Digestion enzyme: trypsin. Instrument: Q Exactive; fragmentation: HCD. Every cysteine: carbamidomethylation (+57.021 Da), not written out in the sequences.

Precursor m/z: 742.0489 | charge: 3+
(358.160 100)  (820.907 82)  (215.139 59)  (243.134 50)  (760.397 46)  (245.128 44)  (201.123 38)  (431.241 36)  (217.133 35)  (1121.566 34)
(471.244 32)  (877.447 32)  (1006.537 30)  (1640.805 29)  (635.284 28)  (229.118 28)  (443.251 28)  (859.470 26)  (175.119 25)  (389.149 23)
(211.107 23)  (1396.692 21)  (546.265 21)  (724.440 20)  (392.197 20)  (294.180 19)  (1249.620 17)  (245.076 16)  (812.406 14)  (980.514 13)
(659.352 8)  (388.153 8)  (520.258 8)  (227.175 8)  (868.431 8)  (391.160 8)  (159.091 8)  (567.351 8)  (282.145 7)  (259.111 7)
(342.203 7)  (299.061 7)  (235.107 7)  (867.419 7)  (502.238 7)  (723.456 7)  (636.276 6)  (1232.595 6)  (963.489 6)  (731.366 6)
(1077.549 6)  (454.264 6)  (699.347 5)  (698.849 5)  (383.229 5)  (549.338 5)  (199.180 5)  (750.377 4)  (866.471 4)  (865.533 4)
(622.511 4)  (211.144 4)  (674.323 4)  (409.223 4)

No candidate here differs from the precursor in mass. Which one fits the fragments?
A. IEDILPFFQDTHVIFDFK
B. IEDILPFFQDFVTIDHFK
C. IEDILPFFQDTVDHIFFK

The peptide is IEDILPFFQDFVTIDHFK (B).

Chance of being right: 0.99
Peak annotations: y2 at 294.18 | y3 at 431.24 | y4 at 546.27 | y5 at 659.35 | y6 at 760.40 | y7 at 859.47 | y8 at 1006.54 | y9 at 1121.57 | y10 at 1249.62 | y11 at 1396.69 | y11(2+) at 698.85 | y13 at 1640.81 | y13(2+) at 820.91 | y14(2+) at 877.45 | b2 at 243.13 | b3 at 358.16 | b4 at 471.24 | y10-17 at 1232.60 | y13-17(2+) at 812.41 | y14-18(2+) at 868.43 | a2 at 215.14 | a4 at 443.25 | internal IL-28 at 199.18 | internal VT at 201.12 | internal LP at 211.14 | internal PF-28 at 217.13 | internal IL at 227.18 | internal DI at 229.12 | internal ED at 245.08 | internal PF at 245.13 | internal DIL at 342.20 | internal FQD at 391.16 | internal PFF at 392.20 | internal PFFQ at 520.26 | internal PFFQD at 635.28 | y11(2+) isotope at 699.35